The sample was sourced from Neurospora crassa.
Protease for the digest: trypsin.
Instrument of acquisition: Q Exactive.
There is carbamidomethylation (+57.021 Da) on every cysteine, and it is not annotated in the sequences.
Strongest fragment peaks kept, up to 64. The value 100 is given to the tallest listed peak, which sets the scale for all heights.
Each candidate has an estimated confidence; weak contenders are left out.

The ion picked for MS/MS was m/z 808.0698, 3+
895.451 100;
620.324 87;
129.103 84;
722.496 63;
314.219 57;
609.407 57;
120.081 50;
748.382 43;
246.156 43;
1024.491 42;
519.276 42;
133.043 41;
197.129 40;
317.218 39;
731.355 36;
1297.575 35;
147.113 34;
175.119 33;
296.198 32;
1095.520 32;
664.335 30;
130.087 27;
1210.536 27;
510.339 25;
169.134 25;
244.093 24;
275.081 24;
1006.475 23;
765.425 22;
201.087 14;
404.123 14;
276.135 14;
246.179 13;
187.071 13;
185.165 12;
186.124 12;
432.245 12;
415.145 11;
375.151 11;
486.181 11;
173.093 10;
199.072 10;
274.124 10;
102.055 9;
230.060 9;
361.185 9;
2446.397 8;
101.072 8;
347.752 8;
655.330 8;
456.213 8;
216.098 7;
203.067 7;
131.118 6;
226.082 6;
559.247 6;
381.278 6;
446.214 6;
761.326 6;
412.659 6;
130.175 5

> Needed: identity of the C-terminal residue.
Residue: lysine (K).

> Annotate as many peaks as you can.
imm. Q (101.072) | imm. E (102.055) | imm. F (120.081) | y1-H2O+ (129.103) | y1-NH3+ (130.087) | imm. C(cam) (133.043) | y1+ (147.113) | int PV-CO (169.134) | int AE-CO (173.093) | b2+ (186.124) | int DA (187.071) | int PV (197.129) | int AE (201.087) | int SD (203.067) | int NE-CO (216.098) | int NE-H2O (226.082) | int NE (244.093) | y2+ (246.179) | int IC (274.124) | int CN (275.081) | int FQ (276.135) | b6-H2O++ (296.198) | b3+ (314.219) | y3+ (317.218) | int TSDA (375.151) | int CNE (404.123) | y4+ (432.245) | b5+ (510.339) | y5+ (519.276) | b6+ (609.407) | y6+ (620.324) | b12-H2O++ (655.330) | b12++ (664.335) | b7+ (722.496) | y7-NH3+ (731.355) | y7+ (748.382) | y8+ (895.451) | y18++ (1006.475) | y9+ (1024.491) | y10+ (1095.520) | y12+ (1297.575)

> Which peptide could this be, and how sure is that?
KGKPVVICNESDAEFQTSDAVK [secure, 99%]